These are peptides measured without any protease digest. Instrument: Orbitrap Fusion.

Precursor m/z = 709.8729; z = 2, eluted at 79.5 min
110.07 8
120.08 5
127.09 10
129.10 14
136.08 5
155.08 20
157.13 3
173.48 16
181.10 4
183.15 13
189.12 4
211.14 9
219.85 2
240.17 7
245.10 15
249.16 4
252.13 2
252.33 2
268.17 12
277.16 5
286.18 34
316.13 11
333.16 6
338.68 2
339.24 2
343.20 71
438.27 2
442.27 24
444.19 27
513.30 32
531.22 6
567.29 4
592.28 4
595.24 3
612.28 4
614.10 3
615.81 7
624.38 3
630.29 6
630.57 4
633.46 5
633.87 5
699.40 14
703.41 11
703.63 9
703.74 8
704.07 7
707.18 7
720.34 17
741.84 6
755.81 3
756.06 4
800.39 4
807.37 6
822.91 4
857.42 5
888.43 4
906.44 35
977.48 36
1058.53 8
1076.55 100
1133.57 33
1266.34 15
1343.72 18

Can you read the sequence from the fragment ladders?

Precursor m/z 709.8729, charge 2+, neutral mass 1417.731 Da.

y ions read from the C-terminal end; the starting point is water plus a proton (19.018):
y2 189.12: +170.10 = a gap (could be A + V, or G + L/I, in either order)
y3 286.18: +97.06 = P
y4 343.20: +57.02 = G
y5 442.27: +99.07 = V
y6 513.30: +71.03 = A
y8 699.40: +186.10 = a gap (could be S + V, in either order)
Difference between MH+ and the last y ion: 719.34 = a gap, not read here

Take a proton (1.007) as the start and read the b series from the N-terminus:
b2 277.16: +276.15 = a gap (could be L/I + Y, in either order)
b 592.28: +315.12 = a gap (could be E + W, in either order)
b 720.34: +128.06 = Q
b 807.37: +87.03 = S
b 906.44: +99.07 = V
b 977.48: +71.04 = A
b 1076.55: +99.07 = V
b 1133.57: +57.02 = G
b 1343.72: +210.15 = a gap (could be L/I + P, in either order)
Subtract the last b ion from the whole peptide (MH+, less water): 57.01 = G

From b 1343.72, y 189.12 and the neutral mass: 113.09 = L/I

From these steps alone: <gap 276.15><gap 315.12>QSVAVGPLG. Read L as L or I.

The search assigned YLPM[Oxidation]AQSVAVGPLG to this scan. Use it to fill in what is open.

- YL: calculated 276.147, observed 276.15
- PM[Oxidation]A: calculated 315.125, observed 315.12
Its calculated mass is 1417.728 Da, and the precursor gives 1417.731.

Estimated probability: 0.99
Fragment ions: 189.12 [y(2)], 286.18 [y(3)], 343.20 [y(4)], 442.27 [y(5)], 513.30 [y(6)], 699.40 [y(8)], 277.16 [b(2)], 592.28 [b(5)], 720.34 [b(6)], 807.37 [b(7)], 906.44 [b(8)], 977.48 [b(9)], 1076.55 [b(10)], 1133.57 [b(11)], 1343.72 [b(13)], 268.17 [y(3)-18], 888.43 [b(8)-18], 1058.53 [b(10)-18], 249.16 [a(2)], 127.09 [int GP-28], 155.08 [int GP], 183.15 [int LP-28], 211.14 [int LP], 245.10 [int PM[Oxidation]], 316.13 [int PM[Oxidation]A], 444.19 [int PM[Oxidation]AQ], 531.22 [int PM[Oxidation]AQS], 630.29 [int PM[Oxidation]AQSV], 136.08 [immonium Y]